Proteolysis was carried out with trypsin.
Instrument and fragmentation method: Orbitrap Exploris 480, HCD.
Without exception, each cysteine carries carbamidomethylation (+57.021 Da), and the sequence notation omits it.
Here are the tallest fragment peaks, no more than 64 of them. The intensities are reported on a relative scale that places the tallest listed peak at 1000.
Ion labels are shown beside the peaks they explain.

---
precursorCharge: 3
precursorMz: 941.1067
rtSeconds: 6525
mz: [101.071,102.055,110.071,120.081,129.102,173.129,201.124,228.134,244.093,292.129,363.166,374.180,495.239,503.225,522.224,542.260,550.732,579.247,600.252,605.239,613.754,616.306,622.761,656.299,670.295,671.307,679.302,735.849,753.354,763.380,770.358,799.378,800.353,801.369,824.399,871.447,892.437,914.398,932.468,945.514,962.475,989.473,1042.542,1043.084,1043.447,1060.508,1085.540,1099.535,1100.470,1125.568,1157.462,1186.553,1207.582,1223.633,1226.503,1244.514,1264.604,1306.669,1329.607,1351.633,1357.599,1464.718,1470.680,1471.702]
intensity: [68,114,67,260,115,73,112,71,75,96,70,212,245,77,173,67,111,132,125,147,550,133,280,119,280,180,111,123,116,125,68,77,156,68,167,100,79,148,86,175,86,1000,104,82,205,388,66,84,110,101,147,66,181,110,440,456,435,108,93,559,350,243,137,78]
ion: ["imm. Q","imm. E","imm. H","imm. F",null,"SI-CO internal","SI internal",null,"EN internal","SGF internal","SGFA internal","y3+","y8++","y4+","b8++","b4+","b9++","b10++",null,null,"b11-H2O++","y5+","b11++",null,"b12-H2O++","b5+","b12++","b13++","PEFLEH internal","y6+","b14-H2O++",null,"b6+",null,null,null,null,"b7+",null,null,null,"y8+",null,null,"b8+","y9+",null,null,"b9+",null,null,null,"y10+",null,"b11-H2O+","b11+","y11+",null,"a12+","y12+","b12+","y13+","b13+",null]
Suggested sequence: RQQEEENEGGSILSGFAPEFLEHAF - near certain, 99%
Chemical formula: C124H181N33O43 | Theoretical neutral mass: 2820.2991 Da | Bond coverage: 18 of 24 | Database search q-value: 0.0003 | Measured neutral mass: 2820.298 Da